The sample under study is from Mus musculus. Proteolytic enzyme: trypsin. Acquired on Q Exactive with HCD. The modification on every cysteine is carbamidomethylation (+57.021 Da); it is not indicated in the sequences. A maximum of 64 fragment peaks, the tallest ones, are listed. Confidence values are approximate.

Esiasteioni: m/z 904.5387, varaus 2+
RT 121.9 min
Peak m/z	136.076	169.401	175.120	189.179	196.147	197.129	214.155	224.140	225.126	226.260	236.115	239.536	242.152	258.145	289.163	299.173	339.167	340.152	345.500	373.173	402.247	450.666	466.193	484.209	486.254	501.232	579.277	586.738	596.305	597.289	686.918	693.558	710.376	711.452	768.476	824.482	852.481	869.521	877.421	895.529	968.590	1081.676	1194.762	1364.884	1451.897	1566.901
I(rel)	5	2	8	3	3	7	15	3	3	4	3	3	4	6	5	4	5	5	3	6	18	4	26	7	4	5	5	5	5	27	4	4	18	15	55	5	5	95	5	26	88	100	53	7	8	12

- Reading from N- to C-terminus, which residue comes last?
  R, arginine.

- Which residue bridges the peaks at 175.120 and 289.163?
  Peak-to-peak difference 114.043; matches asparagine (N), residue mass 114.043.

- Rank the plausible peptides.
  QLDSGLLLVTGPLVINR
Reliability: 0.99
Other possibilities: n/a

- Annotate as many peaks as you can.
  y10+ 1081.676; y8+ 869.521; y9+ 968.590; y7+ 768.476; y11+ 1194.762; b6-NH3+ 597.289; precursor-H2O++ 895.529; b7-NH3+ 710.376; y3+ 402.247; a2+ 214.155; y6+ 711.452; y14+ 1451.897; y1+ 175.120; b5-NH3+ 484.209; internal-SGL 258.145; internal-LDSG 373.173; b3-NH3+ 340.152; y2+ 289.163; b3-H2O+ 339.167; b5+ 501.232; b6-H2O+ 596.305; b2+ 242.152; b2-NH3+ 225.126; b2-H2O+ 224.140